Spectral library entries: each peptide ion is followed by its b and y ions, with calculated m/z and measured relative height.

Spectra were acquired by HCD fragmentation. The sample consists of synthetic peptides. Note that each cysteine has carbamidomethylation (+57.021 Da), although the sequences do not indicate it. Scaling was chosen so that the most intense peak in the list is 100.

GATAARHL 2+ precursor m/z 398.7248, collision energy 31
129.066  24 "b2"
132.102  8 "y1"
230.114  18 "b3"
269.161  17 "y2"
284.172  20 "y5++"
333.178  7 "b7++"
334.696  25 "y6++"
370.214  8 "y7++"
425.262  16 "y3"
496.299  84 "y4"
528.289  9 "b6"
567.336  100 "y5"
665.348  7 "b7"
668.384  68 "y6"

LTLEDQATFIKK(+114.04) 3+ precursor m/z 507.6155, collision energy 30
215.139  100 "b2"
261.156  29 "y1"
325.205  4 "y4++"
328.223  2 "b3"
375.729  6 "y5++"
389.251  69 "y2"
457.266  10 "b4"
475.277  2 "y7++"
502.335  48 "y3"
532.790  3 "y8++"
572.293  12 "b5"
649.403  65 "y4"
653.854  12 "y10++"
700.351  13 "b6"
704.378  14 "y11++"
750.451  64 "y5"
771.388  9 "b7"
821.488  35 "y6"
872.436  1 "b8"
949.547  7 "y7"
1064.573  18 "y8"
1193.616  9 "y9"

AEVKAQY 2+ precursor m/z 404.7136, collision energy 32
182.081  54 "y1"
201.087  100 "b2"
255.140  4 "y4++"
300.155  8 "b3"
310.140  20 "y2"
381.177  15 "y3"
428.250  22 "b4"
499.287  15 "b5"
509.272  50 "y4"
608.340  71 "y5"
627.346  9 "b6"
737.383  10 "y6"

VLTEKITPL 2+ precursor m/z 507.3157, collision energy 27
132.102  12 "y1"
213.160  46 "b2"
229.155  78 "y2"
314.207  5 "b3"
330.202  11 "y3"
401.239  4 "y7++"
457.781  4 "y8++"
571.381  9 "y5"
684.429  7 "b6"
700.424  11 "y6"
785.477  30 "b7"
801.472  100 "y7"
914.556  16 "y8"

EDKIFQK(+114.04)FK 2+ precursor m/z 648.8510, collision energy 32
147.113  9 "y1"
245.077  1 "b2"
294.181  12 "y2"
373.172  7 "b3"
486.256  19 "b4"
526.816  22 "y7++"
536.319  28 "y3"
584.330  8 "y8++"
633.324  3 "b5"
664.378  19 "y4"
761.383  2 "b6"
811.446  100 "y5"
924.530  39 "y6"
1003.521  2 "b7"
1052.625  6 "y7"
1150.589  2 "b8"

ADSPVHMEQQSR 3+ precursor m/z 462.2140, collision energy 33
175.119  8 "y1"
187.071  41 "b2"
262.151  10 "y2"
274.103  4 "b3"
390.210  12 "y3"
458.209  100 "y7++"
507.743  13 "y8++"
518.268  18 "y4"
556.269  34 "y9++"
599.785  40 "y10++"
647.311  35 "y5"
657.299  13 "y11++"
778.351  66 "y6"
915.410  49 "y7"
1014.479  11 "y8"
1111.531  1 "y9"

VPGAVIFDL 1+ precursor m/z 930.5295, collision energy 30
197.128  5 "b2"
247.129  2 "y2"
254.150  5 "b3"
325.187  100 "b4"
394.197  5 "y3"
424.255  62 "b5"
507.281  2 "y4"
537.340  28 "b6"
684.408  7 "b7"
799.435  12 "b8"
831.461  11 "y8"

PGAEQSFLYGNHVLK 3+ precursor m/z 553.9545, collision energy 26
147.113  11 "y1"
155.081  4 "b2"
226.119  3 "b3"
260.197  8 "y2"
334.198  5 "y6++"
355.161  10 "b4"
359.265  4 "y3"
415.730  29 "y7++"
472.272  12 "y8++"
483.220  13 "b5"
496.324  3 "y4"
545.806  4 "y9++"
570.252  33 "b6"
610.367  6 "y5"
651.299  11 "b12++"
653.351  2 "y11++"
667.389  60 "y6"
700.833  12 "b13++"
717.320  51 "b7"
717.872  5 "y12++"
753.391  6 "y13++"
757.375  10 "b14++"
781.902  18 "y14++"
830.452  100 "y7"
943.536  30 "y8"
1090.604  4 "y9"
1177.636  3 "y10"

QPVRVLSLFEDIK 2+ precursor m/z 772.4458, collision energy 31
147.113  53 "y1"
260.197  100 "y2"
375.224  21 "y3"
504.266  11 "y4"
642.851  12 "b11++"
651.335  12 "y5"
693.441  11 "b6"
699.393  4 "b12++"
851.451  11 "y7"
893.557  11 "b8"
1040.625  9 "b9"
1169.668  16 "b10"
1219.704  4 "y10"
1284.695  96 "b11"
1397.779  18 "b12"

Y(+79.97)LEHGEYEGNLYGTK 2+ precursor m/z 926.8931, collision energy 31
147.113  36 "y1"
248.160  27 "y2"
305.182  90 "y3"
357.121  12 "b2"
468.245  69 "y4"
581.329  19 "y5"
623.223  66 "b4"
636.732  8 "b10++"
680.244  18 "b5"
684.315  100 "y12++"
693.274  16 "b11++"
695.372  5 "y6"
748.836  22 "y13++"
752.394  34 "y7"
805.378  7 "y14++"
809.287  36 "b6"
881.436  22 "y8"
972.350  28 "b7"
1044.500  38 "y9"
1101.392  31 "b8"
1158.414  16 "b9"
1173.542  19 "y10"
1230.564  91 "y11"
1272.457  51 "b10"
1367.623  8 "y12"
1385.541  28 "b11"
1548.604  6 "b12"

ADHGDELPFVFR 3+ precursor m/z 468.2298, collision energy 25
175.119  4 "y1"
313.114  3 "b6++"
322.187  8 "y2"
324.130  3 "b3"
333.192  100 "y5++"
369.656  4 "b7++"
381.152  2 "b4"
418.183  5 "b8++"
421.256  32 "y3"
496.179  8 "b5"
568.324  43 "y4"
625.221  68 "b6"
665.377  86 "y5"
738.305  46 "b7"
982.427  2 "b9"

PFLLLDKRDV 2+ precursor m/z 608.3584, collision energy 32
118.086  4 "y1"
245.128  100 "b2"
358.213  70 "b3"
373.214  3 "y6++"
389.214  11 "y3"
429.756  10 "y7++"
471.297  17 "b4"
486.298  23 "y8++"
492.305  4 "b8++"
517.309  88 "y4"
549.819  5 "b9++"
559.832  32 "y9++"
632.336  38 "y5"
699.408  5 "b6"
745.420  69 "y6"
858.504  93 "y7"
971.588  93 "y8"
1118.657  34 "y9"

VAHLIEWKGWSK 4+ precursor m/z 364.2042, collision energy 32
147.113  27 "y1"
154.589  1 "b3++"
171.113  4 "b2"
234.145  60 "y2"
303.174  6 "y5++"
308.172  43 "b3"
396.214  12 "y6++"
420.224  15 "y3"
421.256  9 "b4"
428.568  18 "y10+++"
452.247  13 "y11+++"
460.735  4 "y7++"
477.246  100 "y4"
517.277  9 "y8++"
534.340  3 "b5"
573.819  7 "y9++"
605.341  39 "y5"
642.348  4 "y10++"
791.420  17 "y6"
920.462  18 "y7"
1033.547  3 "y8"